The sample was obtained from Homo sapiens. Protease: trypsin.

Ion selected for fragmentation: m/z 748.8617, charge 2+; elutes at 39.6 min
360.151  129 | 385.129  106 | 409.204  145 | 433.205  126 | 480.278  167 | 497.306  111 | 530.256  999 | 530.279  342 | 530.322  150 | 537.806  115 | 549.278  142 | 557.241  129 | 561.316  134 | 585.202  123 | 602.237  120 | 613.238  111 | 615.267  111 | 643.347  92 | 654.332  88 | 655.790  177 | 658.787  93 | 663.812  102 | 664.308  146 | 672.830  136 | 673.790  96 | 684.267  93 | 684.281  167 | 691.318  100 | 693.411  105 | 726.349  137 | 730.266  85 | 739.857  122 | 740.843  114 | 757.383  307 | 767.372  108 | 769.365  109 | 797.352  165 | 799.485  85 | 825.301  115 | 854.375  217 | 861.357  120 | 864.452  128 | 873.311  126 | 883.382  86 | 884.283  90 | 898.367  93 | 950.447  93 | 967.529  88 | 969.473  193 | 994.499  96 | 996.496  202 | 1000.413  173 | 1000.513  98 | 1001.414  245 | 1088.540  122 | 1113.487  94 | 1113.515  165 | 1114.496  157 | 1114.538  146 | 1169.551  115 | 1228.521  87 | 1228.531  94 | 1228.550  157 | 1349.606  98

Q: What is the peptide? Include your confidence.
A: GLVNLY[Phospho]NLPGDNK
Certainty: 99%
Next best: none close

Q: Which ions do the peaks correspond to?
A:
433.205,y4
480.278,b5-17
497.306,b5
530.256,y5
585.202,internal-NLY[Phospho]N
643.347,y6
663.812,y11^2
664.308,y11^2 M+1
739.857,precursor-18^2
757.383,y7
854.375,b7
950.447,b8-17
1000.413,y8
1113.487,y9

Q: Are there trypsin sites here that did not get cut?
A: No.

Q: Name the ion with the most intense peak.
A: At m/z 530.256: y5, corresponding to the last 5 residues (PGDNK), charge 1+.

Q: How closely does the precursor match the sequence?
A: By calculation the m/z is 748.8609, which means an error of +1.1 ppm.

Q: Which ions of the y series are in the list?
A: y4, y5, y6, y7, y8, y9 and y11.